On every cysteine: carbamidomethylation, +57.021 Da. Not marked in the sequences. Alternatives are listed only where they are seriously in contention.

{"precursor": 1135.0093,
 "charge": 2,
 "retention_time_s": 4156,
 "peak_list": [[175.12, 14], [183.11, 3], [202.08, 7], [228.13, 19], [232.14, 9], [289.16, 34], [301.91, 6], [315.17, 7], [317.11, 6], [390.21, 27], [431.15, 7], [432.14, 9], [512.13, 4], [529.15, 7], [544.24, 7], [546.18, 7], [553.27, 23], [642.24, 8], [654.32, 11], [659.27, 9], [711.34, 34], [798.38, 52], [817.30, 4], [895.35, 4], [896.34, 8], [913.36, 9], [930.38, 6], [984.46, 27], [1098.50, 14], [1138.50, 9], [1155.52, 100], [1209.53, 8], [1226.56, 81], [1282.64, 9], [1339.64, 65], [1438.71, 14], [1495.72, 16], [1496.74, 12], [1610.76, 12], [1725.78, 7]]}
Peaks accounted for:
y1 175.12
int. NS 202.08
b2 228.13
y2 232.14
y3 289.16
b3 315.17
int. SND 317.11
y4 390.21
int. NSND 431.15
int. SNDD 432.14
b5 544.24
y5 553.27
b6-NH3 642.24
y6 654.32
b6 659.27
y7 711.34
y8 798.38
b9-NH3 913.36
b9 930.38
y9 984.46
y10 1098.50
y11-NH3 1138.50
y11 1155.52
y12-NH3 1209.53
y12 1226.56
y13 1339.64
y14 1438.71
y16 1610.76
y17 1725.78
Proposed peptides:
1. INSNDDN(deam)GVLAGNWSGTYTGGR (prob. 99%)
Elemental formula: C94H141N29O37; Calculated monoisotopic mass: 2268.0043 Da; Mass error: -0.1 ppm; Matched intensity: 89%; Bond coverage: 18 of 21; Protein match: Protein-glutamine gamma-glutamyltransferase E (TGM3, Q08188); Protein positions: 224-245; Taxon: Homo sapiens

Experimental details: Sample origin: Homo sapiens. Note that fragmentation was by HCD.